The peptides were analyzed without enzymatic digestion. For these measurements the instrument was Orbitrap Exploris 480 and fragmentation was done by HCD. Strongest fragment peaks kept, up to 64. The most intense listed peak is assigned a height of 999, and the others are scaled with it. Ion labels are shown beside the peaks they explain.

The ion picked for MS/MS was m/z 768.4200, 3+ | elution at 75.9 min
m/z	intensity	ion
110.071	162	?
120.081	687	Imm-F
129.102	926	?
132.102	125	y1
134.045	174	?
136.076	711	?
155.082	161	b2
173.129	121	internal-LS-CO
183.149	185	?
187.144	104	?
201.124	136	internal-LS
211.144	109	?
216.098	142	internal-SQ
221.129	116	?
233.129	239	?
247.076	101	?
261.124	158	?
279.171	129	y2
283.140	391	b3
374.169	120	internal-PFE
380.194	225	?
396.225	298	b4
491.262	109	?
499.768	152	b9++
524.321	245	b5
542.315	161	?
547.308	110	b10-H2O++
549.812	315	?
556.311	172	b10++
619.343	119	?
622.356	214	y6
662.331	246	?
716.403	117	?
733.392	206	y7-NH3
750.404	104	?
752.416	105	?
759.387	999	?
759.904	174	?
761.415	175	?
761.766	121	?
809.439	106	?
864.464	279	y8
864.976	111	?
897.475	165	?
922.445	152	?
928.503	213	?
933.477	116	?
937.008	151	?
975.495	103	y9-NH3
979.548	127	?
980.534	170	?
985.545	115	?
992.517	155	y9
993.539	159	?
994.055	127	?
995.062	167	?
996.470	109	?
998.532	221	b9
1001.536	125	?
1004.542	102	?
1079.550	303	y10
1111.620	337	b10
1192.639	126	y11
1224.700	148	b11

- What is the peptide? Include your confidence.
  #1 PGQLKPFETLLSQNQGGKTFI (confidence 99%)

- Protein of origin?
  Glutathione S-transferase P (GSTP1, P09211, Homo sapiens), residues 124 to 144.

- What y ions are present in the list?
  y1, y2, y6, y8, y9, y10 and y11.

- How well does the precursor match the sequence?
  Calc. m/z 768.4180, error +2.6 ppm.

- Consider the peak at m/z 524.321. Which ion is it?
  The ion b5 accounts for m/z 524.321: the first 5 residues (PGQLK), charge 1+.